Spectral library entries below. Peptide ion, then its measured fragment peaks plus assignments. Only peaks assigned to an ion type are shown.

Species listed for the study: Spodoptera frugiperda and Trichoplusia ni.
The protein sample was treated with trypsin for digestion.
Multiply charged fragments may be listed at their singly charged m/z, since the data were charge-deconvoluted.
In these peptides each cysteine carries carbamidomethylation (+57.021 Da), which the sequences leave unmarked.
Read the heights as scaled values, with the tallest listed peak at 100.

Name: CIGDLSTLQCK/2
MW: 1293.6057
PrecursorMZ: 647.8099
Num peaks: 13
129.103 4 y(1)-H2O
133.043 4 a(1)
147.113 3 y(1)
246.127 100 a(2)
274.122 21 b(2)
307.143 11 y(2)
417.194 4 y(3)-H2O
418.177 6 y(3)-NH3
548.282 4 y(4)
736.364 20 y(6)
849.450 12 y(7)
1021.504 89 y(9)
1294.613 37 precursor
Match confidence: 0.99

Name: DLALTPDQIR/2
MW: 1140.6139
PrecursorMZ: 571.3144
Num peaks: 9
175.119 17 y(1)
201.124 70 a(2)
229.119 68 b(2)
300.156 56 b(3)
416.264 16 y(3)
628.343 100 y(5)
729.391 98 y(6)
842.477 53 y(7)
913.514 56 y(8)
Match confidence: 0.99

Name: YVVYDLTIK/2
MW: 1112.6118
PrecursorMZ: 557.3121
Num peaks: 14
129.102 23 y(1)-H2O
130.086 11 y(1)-NH3
136.076 100 immonium Y
147.113 20 y(1)
197.128 11 internal-LT-H2O
215.139 20 internal-LT
235.144 75 a(2)
260.197 11 y(2)
263.139 22 b(2)
361.244 9 y(3)
378.165 13 internal-VYD
474.328 7 y(4)
752.419 11 y(6)
851.487 15 y(7)
Match confidence: 0.99

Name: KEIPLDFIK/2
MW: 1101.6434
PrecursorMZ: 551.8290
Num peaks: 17
120.081 21 immonium F
129.103 46 y(1)-H2O
130.087 7 y(1)-NH3
147.113 30 y(1)
240.134 15 b(2)-H2O
241.119 11 b(2)-NH3
260.198 8 y(2)
371.231 21 b(3)
407.266 7 y(3)
473.240 22 internal-PLDF
522.290 7 y(4)
586.325 18 internal-PLDFI
696.394 5 b(6)
732.431 100 y(6)
845.517 38 y(7)
974.554 24 y(8)
1102.647 38 precursor
Match confidence: 0.99